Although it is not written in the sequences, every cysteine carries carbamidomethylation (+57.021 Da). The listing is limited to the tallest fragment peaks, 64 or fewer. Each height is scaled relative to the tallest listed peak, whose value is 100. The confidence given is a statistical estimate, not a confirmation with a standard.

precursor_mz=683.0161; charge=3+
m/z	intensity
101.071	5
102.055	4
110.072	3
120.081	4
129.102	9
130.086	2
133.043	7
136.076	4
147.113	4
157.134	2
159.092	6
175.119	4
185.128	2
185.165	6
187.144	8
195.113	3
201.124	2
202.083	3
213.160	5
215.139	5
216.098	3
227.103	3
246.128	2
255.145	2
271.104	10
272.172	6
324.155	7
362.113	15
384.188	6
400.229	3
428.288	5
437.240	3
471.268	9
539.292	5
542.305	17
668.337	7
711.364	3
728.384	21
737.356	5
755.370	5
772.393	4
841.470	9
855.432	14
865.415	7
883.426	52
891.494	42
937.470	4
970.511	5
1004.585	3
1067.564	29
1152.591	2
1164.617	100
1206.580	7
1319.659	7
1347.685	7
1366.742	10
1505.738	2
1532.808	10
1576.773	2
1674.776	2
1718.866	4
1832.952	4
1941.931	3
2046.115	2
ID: LRGPDESQPPELWAAQPR, high
Modifications: none
Calculated monoisotopic mass: 2046.0283 Da
Mass error: -0.9 ppm
Cleavages seen: 13 of 17
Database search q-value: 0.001
From protein: Exosome component 6 (EXOSC6, A0A8V1A5A0)
Position in protein: 8-25
Protein's organism: Gallus gallus
Observed mass: 2046.026 Da
Order not fixed by the main ion series: L1-D5
Labelled peaks:
101.071	5	Q immonium
102.055	4	E immonium
110.072	3	?
120.081	4	?
129.102	9	?
130.086	2	?
133.043	7	?
136.076	4	?
147.113	4	?
157.134	2	?
159.092	6	W immonium
175.119	4	y(1)
185.128	2	?
185.165	6	?
187.144	8	?
195.113	3	internal PP
201.124	2	?
202.083	3	?
213.160	5	?
215.139	5	?
216.098	3	internal SQ
227.103	3	internal PE
246.128	2	?
255.145	2	y(2)-17
271.104	10	?
272.172	6	y(2)
324.155	7	internal PPE
362.113	15	?
384.188	6	?
400.229	3	y(3)
428.288	5	?
437.240	3	internal PPEL
471.268	9	y(4)
539.292	5	b(5)
542.305	17	y(5)
668.337	7	b(6)
711.364	3	y(6)-17
728.384	21	y(6)
737.356	5	b(7)-18
755.370	5	b(7)
772.393	4	?
841.470	9	y(7)
855.432	14	a(8)
865.415	7	b(8)-18
883.426	52	b(8)
891.494	42	?
937.470	4	?
970.511	5	y(8)
1004.585	3	?
1067.564	29	y(9)
1152.591	2	?
1164.617	100	y(10)
1206.580	7	b(11)
1319.659	7	b(12)
1347.685	7	?
1366.742	10	?
1505.738	2	b(13)
1532.808	10	?
1576.773	2	b(14)
1674.776	2	?
1718.866	4	?
1832.952	4	?
1941.931	3	?
2046.115	2	?

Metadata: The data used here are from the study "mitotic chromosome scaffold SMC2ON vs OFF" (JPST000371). Biological source: Gallus gallus. Recorded for this sample: material: mitotic chromosome scaffold; silac mix: SMC2 on versus SMC2 off. Proteins were subjected to digestion with trypsin. The peptides were measured on LTQ Orbitrap Velos.